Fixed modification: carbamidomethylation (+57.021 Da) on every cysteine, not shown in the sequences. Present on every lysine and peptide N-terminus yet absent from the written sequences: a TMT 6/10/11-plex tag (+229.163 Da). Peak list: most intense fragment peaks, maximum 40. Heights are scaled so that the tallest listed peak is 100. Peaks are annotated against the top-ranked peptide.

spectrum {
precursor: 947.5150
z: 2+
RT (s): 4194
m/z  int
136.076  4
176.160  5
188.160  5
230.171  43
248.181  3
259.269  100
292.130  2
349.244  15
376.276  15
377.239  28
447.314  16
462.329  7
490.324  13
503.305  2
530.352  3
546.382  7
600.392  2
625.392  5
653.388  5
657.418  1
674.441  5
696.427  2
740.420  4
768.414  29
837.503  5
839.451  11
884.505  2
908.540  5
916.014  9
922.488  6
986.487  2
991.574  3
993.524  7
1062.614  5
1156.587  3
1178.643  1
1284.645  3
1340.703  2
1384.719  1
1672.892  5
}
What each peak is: {"376.276": "y1 +K", "447.314": "y2 +A", "546.382": "y3 +V", "674.441": "y4 +Q", "837.503": "y5 +Y", "908.540": "y6 +A", "377.239": "b1 +F", "490.324": "b2 +I", "653.388": "b3 +Y", "768.414": "b4 +D", "839.451": "b5 +A", "986.487": "b6 +M(ox)", "657.418": "y4-NH3", "991.574": "y7-CH4SO", "1062.614": "y8-CH4SO", "1340.703": "y10-CH4SO", "922.488": "b6-CH4SO", "993.524": "b7-CH4SO", "1156.587": "b8-CH4SO", "1284.645": "b9-CH4SO", "349.244": "a1", "462.329": "a2", "625.392": "a3", "740.420": "a4", "292.130": "YQ internal", "136.076": "imm Y", "230.171": "intact tag"}
Matches:
- FIYDAM(ox)AYQVAK - 99%
Modified residues: oxidation on M6 | Elemental formula: C83[13C]8H138N16[15N]2O23S | Error: +2.2 ppm | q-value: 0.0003 | Protein's organism: Bacillus subtilis | Observed mass: 1893.015 Da | Stretches of unproven order: none

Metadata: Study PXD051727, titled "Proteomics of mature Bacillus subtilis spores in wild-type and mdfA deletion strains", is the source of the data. The sample comes from Bacillus subtilis PY79. Recorded for this sample: strain: PY79; material: mature spores; extract: high pH reversed-phase peptide fraction; fraction: 5. Proteolytic enzyme: trypsin. The instrument was Orbitrap Fusion.